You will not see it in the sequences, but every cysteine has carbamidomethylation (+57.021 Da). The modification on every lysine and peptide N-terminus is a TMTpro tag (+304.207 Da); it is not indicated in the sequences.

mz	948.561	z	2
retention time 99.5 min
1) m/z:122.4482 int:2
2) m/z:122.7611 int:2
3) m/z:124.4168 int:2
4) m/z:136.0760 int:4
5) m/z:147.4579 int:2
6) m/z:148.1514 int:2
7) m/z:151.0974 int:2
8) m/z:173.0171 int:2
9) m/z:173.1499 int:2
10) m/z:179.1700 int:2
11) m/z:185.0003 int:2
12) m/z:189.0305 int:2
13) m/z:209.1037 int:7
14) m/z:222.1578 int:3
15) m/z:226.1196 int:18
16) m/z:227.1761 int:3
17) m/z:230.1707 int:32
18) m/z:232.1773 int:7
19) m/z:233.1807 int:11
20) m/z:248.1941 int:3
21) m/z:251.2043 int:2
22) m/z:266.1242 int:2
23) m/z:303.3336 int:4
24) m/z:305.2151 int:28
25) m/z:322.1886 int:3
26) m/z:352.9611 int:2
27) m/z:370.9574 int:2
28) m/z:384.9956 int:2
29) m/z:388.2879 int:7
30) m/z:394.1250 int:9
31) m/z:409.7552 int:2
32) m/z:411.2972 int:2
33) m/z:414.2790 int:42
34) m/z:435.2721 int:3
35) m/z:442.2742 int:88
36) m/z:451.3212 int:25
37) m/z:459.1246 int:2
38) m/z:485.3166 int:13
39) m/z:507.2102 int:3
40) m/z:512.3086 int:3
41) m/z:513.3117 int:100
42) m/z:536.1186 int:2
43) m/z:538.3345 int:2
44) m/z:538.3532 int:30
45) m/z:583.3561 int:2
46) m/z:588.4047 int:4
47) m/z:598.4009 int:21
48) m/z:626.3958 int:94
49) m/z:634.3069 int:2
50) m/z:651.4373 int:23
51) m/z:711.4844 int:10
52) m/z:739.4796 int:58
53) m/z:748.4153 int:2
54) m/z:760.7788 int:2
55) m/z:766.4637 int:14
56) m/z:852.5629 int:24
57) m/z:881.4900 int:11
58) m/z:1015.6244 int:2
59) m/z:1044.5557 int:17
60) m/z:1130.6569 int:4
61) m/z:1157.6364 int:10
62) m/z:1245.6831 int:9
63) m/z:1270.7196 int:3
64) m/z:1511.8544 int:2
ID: HALIIYDDLSK (99%)
Chemical formula: C75[13C]14H144N16[15N]4O24
Theoretical neutral mass: 1895.1013 Da
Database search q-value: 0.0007
Matched peaks:
* 513.3117 = b2
* 626.3958 = b3
* 442.2742 = b1
* 739.4796 = b4
* 414.2790 = a1
* 538.3532 = y2
* 305.2151 = whole tag
* 451.3212 = y1
* 852.5629 = b5
* 651.4373 = y3
* 598.4009 = a3
* 1044.5557 = y6
* 766.4637 = y4
* 485.3166 = a2
* 881.4900 = y5
* 1157.6364 = y7
* 711.4844 = a4
* 1245.6831 = b8
* 394.1250 = YDD internal
* 1130.6569 = b7
* 136.0760 = immonium Y
* 227.1761 = LI internal
* 1270.7196 = y8
* 507.2102 = IYDD internal
* 1015.6244 = b6
* 411.2972 = ALII internal

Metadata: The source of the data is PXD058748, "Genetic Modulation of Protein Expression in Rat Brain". This sample is of Rattus norvegicus origin. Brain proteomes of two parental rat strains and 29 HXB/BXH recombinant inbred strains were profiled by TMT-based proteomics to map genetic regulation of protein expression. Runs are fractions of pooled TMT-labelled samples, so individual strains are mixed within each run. The sample: material: whole brain. Proteins were digested with trypsin. Instrument: Orbitrap Fusion (fragmentation by HCD).